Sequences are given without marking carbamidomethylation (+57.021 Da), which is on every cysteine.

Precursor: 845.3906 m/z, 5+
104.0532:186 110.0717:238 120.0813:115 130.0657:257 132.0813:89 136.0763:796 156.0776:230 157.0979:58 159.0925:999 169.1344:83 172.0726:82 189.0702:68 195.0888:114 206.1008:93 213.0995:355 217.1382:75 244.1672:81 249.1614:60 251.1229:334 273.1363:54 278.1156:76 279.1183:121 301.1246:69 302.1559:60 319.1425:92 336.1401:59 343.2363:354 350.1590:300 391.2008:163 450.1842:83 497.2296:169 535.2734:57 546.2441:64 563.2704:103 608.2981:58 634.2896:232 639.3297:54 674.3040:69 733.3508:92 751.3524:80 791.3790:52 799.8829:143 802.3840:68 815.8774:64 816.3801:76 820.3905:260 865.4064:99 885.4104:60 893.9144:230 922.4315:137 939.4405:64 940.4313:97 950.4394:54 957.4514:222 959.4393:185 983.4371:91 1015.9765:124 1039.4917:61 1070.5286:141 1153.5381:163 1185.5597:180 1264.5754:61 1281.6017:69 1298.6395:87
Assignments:
- 156.0776: y1
- 213.0995: y2
- 350.1590: y3
- 497.2296: y4
- 634.2896: y5
- 733.3508: y6
- 820.3905: y7
- 957.4514: y8
- 1070.5286: y9
- 1185.5597: y10
- 1298.6395: y11
- 799.8829: y14²⁺
- 893.9144: y16²⁺
- 959.4393: y17²⁺
- 1015.9765: y18²⁺
- 279.1183: b2
- 336.1401: b3
- 450.1842: b4
- 563.2704: b5
- 751.3524: b14²⁺
- 815.8774: b15²⁺
- 865.4064: b16²⁺
- 922.4315: b17²⁺
- 1153.5381: b20²⁺
- 195.0888: y2-H2O
- 802.3840: y7-H2O
- 939.4405: y8-H2O
- 546.2441: b5-NH3
- 674.3040: b6-NH3
- 251.1229: a2
- 535.2734: a5
- 157.0979: internal VG
- 172.0726: internal GN
- 189.0702: internal MG
- 302.1559: internal LMG
- 319.1425: internal FGN
- 104.0532: imm. M
- 110.0717: imm. H
- 120.0813: imm. F
- 136.0763: imm. Y
- 159.0925: imm. W
- 816.3801: b15²⁺ 13C
Potential peptides:
* MFGNLQGLTMHVGDEVNWYLMGMGNEIDLHSVHFHGH (99%)
Error: +2.3 ppm
Share of listed intensity explained: 78%
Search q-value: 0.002
Protein match: Ceruloplasmin (LOC113918504, A0A6J2CL08)
Position in protein: 965-1001
Species: Zalophus californianus
Neutral mass: 4221.917 Da
Termini: one end was not made by the enzyme
Order not shown by the fragments: M1-F2, Q6-D14, W18-Y19, G22-M23, G24-E26

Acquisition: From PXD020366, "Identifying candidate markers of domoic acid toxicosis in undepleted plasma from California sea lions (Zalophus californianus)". The sample was sourced from Zalophus californianus. Sample details: material: plasma, undepleted. Peptides were generated by digestion with trypsin. Spectrometer: Orbitrap Fusion Lumos.